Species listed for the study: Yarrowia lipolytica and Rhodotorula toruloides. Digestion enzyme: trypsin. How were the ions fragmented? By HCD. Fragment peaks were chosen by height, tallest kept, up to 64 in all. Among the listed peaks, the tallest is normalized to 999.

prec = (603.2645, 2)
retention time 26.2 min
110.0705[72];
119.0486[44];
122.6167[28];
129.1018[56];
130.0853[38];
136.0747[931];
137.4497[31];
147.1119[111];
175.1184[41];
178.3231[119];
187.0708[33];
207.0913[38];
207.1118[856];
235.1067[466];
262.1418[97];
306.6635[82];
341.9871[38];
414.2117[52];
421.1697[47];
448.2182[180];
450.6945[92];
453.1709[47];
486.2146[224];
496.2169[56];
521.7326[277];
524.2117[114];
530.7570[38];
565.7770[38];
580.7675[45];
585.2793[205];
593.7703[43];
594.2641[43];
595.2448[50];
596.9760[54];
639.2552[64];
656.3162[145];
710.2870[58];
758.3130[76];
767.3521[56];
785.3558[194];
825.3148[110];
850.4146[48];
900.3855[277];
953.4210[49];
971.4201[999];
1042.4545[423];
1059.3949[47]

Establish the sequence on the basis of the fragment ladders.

The precursor m/z of 603.2645 at charge 2+ translates to a neutral mass of 1204.514 Da.

Start at 19.018 (water plus a proton) and follow the y series from the C-terminus:
y1 147.1119: +128.0941 = K
y2 262.1418: +115.0299 = D
y3 448.2182: +186.0764 = W
y4 585.2793: +137.0611 = H
y5 656.3162: +71.0369 = A
y6 785.3558: +129.0396 = E
y7 900.3855: +115.0297 = D
y8 971.4201: +71.0346 = A
y9 1042.4545: +71.0344 = A
Mass difference, last y ion to MH+: 163.07 = Y

b series | from N-terminus | start H+ (1.007):
b2 235.1067: +234.0994 = a gap that could be A + Y, or F + S, or H + P
b ion 421.1697: +186.0630 = a gap that could be W, or A + D, or E + G
b ion 758.3130: +337.1433 = an unresolved gap
Step from the final b ion to the whole peptide (MH+ - H2O): 429.20 = an unresolved gap

This spectrum was matched to YAADEAHWDK, which has a computed mass of 1204.515 Da.

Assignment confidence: 0.99
Peak annotations: 110.0705 imm. H; 129.1018 y(1)-H2O+; 130.0853 y(1)-NH3+; 136.0747 imm. Y; 147.1119 y(1)+; 187.0708 int. AD; 207.1118 a(2)+; 235.1067 b(2)+; 262.1418 y(2)+; 421.1697 b(4)+; 448.2182 y(3)+; 450.6945 y(7)++; 453.1709 int. DEAH; 486.2146 y(8)++; 521.7326 y(9)++; 585.2793 y(4)+; 594.2641 parent-H2O++; 656.3162 y(5)+; 758.3130 b(7)+; 767.3521 y(6)-H2O+; 785.3558 y(6)+; 900.3855 y(7)+; 953.4210 y(8)-H2O+; 971.4201 y(8)+; 1042.4545 y(9)+